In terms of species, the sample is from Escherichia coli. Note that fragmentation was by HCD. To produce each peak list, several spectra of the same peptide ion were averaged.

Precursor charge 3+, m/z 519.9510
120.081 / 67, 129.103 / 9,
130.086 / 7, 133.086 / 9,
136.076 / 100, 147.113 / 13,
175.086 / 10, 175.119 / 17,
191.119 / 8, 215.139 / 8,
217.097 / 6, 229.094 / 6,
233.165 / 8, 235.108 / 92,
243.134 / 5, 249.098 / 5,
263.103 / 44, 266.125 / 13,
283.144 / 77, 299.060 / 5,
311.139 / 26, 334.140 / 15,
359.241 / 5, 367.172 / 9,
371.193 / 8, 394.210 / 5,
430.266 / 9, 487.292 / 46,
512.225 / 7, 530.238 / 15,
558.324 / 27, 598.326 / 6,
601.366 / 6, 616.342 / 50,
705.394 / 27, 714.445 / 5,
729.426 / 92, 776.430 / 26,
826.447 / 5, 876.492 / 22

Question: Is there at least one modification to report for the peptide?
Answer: No, there is none to report.

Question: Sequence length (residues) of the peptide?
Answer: A total of 13 residues.

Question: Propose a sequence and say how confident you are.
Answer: HQTYVTNLNNLIK
Probability correct: 99%

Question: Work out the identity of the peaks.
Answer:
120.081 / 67 [n/a], 129.103 / 9 [y1-H2O],
130.086 / 7 [y1-NH3], 133.086 / 9 [n/a],
136.076 / 100 [imm(Y)], 147.113 / 13 [y1],
175.086 / 10 [b3-H2O++], 175.119 / 17 [n/a],
191.119 / 8 [n/a], 215.139 / 8 [n/a],
217.097 / 6 [n/a], 229.094 / 6 [n/a],
233.165 / 8 [n/a], 235.108 / 92 [n/a],
243.134 / 5 [n/a], 249.098 / 5 [b2-NH3],
263.103 / 44 [n/a], 266.125 / 13 [b2],
283.144 / 77 [n/a], 299.060 / 5 [n/a],
311.139 / 26 [n/a], 334.140 / 15 [n/a],
359.241 / 5 [n/a], 367.172 / 9 [b3],
371.193 / 8 [n/a], 394.210 / 5 [n/a],
430.266 / 9 [n/a], 487.292 / 46 [n/a],
512.225 / 7 [b4-H2O], 530.238 / 15 [b4],
558.324 / 27 [n/a], 598.326 / 6 [n/a],
601.366 / 6 [y5], 616.342 / 50 [n/a],
705.394 / 27 [n/a], 714.445 / 5 [y6],
729.426 / 92 [n/a], 776.430 / 26 [n/a],
826.447 / 5 [n/a], 876.492 / 22 [n/a]

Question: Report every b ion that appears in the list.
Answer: b2, b3 and b4.

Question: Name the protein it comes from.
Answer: Superoxide dismutase [Fe] (sodB, P0AGD3), residues 32 to 44.

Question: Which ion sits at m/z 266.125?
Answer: Peak m/z 266.125 -> b2: the first 2 residues (HQ), charge 1+.

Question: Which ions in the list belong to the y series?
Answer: y1, y5 and y6.